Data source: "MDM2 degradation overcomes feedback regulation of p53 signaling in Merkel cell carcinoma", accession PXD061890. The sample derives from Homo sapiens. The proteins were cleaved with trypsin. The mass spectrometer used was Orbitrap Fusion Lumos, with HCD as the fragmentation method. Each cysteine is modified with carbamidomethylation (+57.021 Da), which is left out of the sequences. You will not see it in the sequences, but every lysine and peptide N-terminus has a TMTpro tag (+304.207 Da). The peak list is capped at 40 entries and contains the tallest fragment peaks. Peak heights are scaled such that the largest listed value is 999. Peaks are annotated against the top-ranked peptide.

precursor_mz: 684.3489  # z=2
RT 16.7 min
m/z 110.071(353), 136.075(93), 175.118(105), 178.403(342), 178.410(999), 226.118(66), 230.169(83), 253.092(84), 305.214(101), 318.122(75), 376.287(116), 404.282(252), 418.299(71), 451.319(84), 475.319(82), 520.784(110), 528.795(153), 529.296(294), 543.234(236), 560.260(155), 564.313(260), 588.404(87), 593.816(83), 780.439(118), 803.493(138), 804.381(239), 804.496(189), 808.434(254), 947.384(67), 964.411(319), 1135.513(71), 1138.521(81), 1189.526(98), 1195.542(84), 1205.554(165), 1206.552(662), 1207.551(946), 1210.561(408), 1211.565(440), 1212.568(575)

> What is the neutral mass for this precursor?
With 1.00728 as the proton mass, (m/z − 1.00728) × 2 = 1366.683 Da.

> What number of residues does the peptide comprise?
Residues: 8.

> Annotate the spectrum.
y1 = 175.118 | y4 = 560.260 | y6 = 804.381 | y7 = 964.411 | b1 = 404.282 | b2 = 564.313 | b4 = 808.434 | y2-NH3 = 318.122 | y4-NH3 = 543.234 | y7-NH3 = 947.384 | a1 = 376.287 | a4 = 780.439 | cleaved tag = 305.214

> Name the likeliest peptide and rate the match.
{"VCPFPQCR": "99%"}